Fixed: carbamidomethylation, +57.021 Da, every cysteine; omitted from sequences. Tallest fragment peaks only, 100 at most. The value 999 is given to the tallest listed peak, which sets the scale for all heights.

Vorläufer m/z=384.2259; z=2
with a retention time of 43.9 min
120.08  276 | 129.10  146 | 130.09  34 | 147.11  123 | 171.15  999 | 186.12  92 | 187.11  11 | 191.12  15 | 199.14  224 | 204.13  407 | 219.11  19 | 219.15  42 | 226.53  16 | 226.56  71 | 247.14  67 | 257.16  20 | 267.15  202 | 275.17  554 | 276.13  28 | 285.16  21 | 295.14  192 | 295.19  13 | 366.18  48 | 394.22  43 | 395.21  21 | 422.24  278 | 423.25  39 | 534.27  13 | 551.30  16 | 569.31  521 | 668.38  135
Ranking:
* VVFFAGK - 99%
Elemental formula: C39H58N8O8; Cleavages seen: 6 of 6; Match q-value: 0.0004
Peak assignments:
mz,ion
120.08,imm F
129.10,y(1)-H2O+
130.09,y(1)-NH3+
147.11,y(1)+
171.15,a(2)+
186.12,y(2)-H2O+
187.11,y(2)-NH3+
191.12,internal FA-CO
199.14,b(2)+
204.13,y(2)+
219.11,internal FA
219.15,internal VF-CO
247.14,internal VF
257.16,y(3)-H2O+
267.15,internal FF-CO
275.17,y(3)+
276.13,internal FAG
285.16,y(5)++
295.14,internal FF
366.18,internal FFA
422.24,y(4)+
569.31,y(5)+
668.38,y(6)+

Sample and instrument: The sample analysed here came from Fomitopsis pinicola. The digesting enzyme was trypsin. These spectra were measured on Orbitrap Exploris 480.